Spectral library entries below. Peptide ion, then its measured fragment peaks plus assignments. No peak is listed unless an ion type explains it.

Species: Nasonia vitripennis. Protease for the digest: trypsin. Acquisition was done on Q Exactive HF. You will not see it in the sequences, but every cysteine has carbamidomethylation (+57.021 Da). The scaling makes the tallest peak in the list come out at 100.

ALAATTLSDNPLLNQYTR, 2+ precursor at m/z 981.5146
136.0754 10 Y immonium
157.1328 9 a2
175.1180 26 y1
185.1284 28 b2
227.1743 5 LL internal
256.1648 38 b3
276.1653 7 y2
299.2068 7 a4
327.2029 7 b4
439.2258 16 y3
511.2807 20 b6-H2O
529.3004 5 b6
567.2855 8 y4
624.3685 16 b7-H2O
681.3344 40 y5
794.4091 26 y6
1004.5515 81 y8
1118.5972 55 y9
1233.6207 38 y10
1303.6178 6 y11-NH3
1320.6478 100 y11
1433.7369 41 y12
1534.7832 40 y13
1635.8149 23 y14
P(correct): 0.99

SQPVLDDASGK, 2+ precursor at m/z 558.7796
84.0443 3 Q-NH3 immonium
84.0812 17 K-NH3 immonium
86.0968 18 L/I immonium
129.1020 36 y1-H2O
130.0862 8 y1-NH3
147.1122 15 y1
169.1331 32 PV-CO internal
185.1646 8 VL-CO internal
186.1216 3 y2-H2O
188.1024 6 a2
197.1281 30 PV internal
198.0865 6 b2-H2O
199.0708 16 b2-NH3
204.1322 4 y2
213.1590 4 VL internal
216.0974 83 b2
291.1651 7 y3
310.2116 4 PVL internal
362.2019 11 y4
425.2378 5 PVLD internal
451.2336 66 y9^2+
477.2292 11 y5
540.2662 7 PVLDD internal
592.2551 15 y6
611.3040 5 PVLDDA internal
705.3397 50 y7
804.4051 14 y8
883.4419 5 y9-H2O
901.4607 100 y9
P(correct): 0.99

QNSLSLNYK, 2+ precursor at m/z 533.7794
84.0447 30 Q-NH3 immonium
84.0810 31 K-NH3 immonium
86.0967 100 L/I immonium
87.0553 11 N immonium
101.0710 31 a1
129.1018 69 y1-H2O
130.0862 19 y1-NH3
136.0752 46 Y immonium
147.1125 34 y1
173.1272 16 SL-CO internal
201.1221 13 SL internal
225.0974 15 b2-H2O
226.0810 26 b2-NH3
228.1338 7 LN internal
243.1087 17 b2
310.1743 29 y2
313.1129 19 b3-NH3
315.1643 13 NSL internal
407.1917 11 y3-NH3
424.2174 25 y3
524.7721 49 p-H2O^2+
537.3030 18 y4
607.3060 5 y5-NH3
624.3331 86 y5
737.4148 16 y6
739.3740 18 b7-H2O
824.4503 28 y7
938.4814 5 y8
P(correct): 0.99

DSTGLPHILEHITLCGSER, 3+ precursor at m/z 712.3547
171.1125 15 GL internal
175.0711 14 a2
175.1185 34 y1
197.1282 16 IT-H2O internal
199.1802 15 IL-CO internal
215.1385 31 IT internal
217.0807 10 SE internal
227.1752 11 IL internal
235.1194 33 PH internal
243.1320 16 LE internal
286.1036 13 b3-H2O
343.1232 30 b4-H2O
361.1347 21 b4
448.2116 11 y4
600.8008 15 b11^2+
608.2428 23 y5
706.6873 10 p-NH3^3+
714.3669 15 y12^2+
721.3248 20 y6
727.3879 16 PHILEH internal
782.8998 19 y13^2+
822.3771 88 y7
831.4240 100 y14^2+
916.4803 21 y16^2+
935.4616 32 y8
966.9929 14 y17^2+
1063.5474 18 b10
1072.5175 19 y9
1201.5702 14 y10
1314.6434 23 y11
1427.7162 12 y12
P(correct): 0.99